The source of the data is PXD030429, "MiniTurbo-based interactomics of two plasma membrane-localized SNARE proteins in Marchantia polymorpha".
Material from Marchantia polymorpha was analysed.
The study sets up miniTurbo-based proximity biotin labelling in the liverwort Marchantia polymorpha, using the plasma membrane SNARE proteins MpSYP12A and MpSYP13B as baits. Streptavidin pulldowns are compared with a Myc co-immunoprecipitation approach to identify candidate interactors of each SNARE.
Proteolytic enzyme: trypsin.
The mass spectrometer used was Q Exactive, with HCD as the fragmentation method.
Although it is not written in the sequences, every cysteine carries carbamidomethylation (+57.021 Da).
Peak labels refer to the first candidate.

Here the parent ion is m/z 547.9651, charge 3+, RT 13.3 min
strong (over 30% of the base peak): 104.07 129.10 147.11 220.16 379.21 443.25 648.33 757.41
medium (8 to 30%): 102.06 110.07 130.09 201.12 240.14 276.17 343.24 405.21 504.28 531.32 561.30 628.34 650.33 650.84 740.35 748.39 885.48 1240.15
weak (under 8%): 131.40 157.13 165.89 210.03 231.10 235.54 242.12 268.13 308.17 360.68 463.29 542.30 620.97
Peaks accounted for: y1 147.11; y3 343.24; y5 531.32; y7 757.41; y7++ 379.21; b5 628.34; b7 885.48; b7++ 443.25; b11++ 650.33; b13++ 748.39; y1-H2O 129.10; y1-NH3 130.09; b6-NH3 740.35; prec-NH3+++ 542.30; imm. E 102.06
Top candidate: KRDVEEKPESTPVK
Probability: 90%
Could also be: none found
Modifications: none | Chemical formula: C70H120N20O25 | Theoretical neutral mass: 1640.8733 Da | Error: +0.1 ppm | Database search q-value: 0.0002 | Order not shown by the fragments: K1-E5, E6-K7, P8-E9, S10-T11, P12-V13